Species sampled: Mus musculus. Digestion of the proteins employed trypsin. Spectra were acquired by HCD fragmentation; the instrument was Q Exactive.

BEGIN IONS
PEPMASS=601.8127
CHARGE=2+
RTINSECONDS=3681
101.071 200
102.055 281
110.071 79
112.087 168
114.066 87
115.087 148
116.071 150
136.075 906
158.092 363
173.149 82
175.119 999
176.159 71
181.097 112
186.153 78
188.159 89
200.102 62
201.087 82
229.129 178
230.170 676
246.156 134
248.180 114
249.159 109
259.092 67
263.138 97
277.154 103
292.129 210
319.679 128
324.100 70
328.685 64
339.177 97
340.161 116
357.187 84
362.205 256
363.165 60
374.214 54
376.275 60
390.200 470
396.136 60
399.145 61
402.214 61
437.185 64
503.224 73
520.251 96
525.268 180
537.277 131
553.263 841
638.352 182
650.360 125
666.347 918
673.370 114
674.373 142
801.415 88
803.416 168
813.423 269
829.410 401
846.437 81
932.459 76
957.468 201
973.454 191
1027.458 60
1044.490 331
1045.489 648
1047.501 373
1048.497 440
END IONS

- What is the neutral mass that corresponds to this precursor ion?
  Evaluating 2 × (m/z − 1.00728) gives 1201.611 Da.

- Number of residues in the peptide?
  7 amino acid residues.

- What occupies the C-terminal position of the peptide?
  It is arginine (R).

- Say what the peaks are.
  y1 (175.119), y2 (246.156), y3 (374.214), y4 (537.277), y5 (650.360), y6 (813.423), b1 (390.200), b2 (553.263), b3 (666.347), b4 (829.410), b5 (957.468), y1-NH3 (158.092), y2-NH3 (229.129), y3-NH3 (357.187), y4-NH3 (520.251), a1 (362.205), a2 (525.268), a3 (638.352), a4 (801.415), int(QA) (200.102), int(YI-CO) (249.159), int(YI) (277.154), int(YQ) (292.129), int(YQA) (363.165), imm. Q (101.071), imm. R-NH3 (112.087), imm. Y (136.075), intact tag (230.170)

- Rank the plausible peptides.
  [+229.1629]-C[+57.0215]YIYQAR (probable); else [+229.1629]-C[+57.0215]YLYQAR (outside chance)
Leucine and isoleucine cannot be told apart here.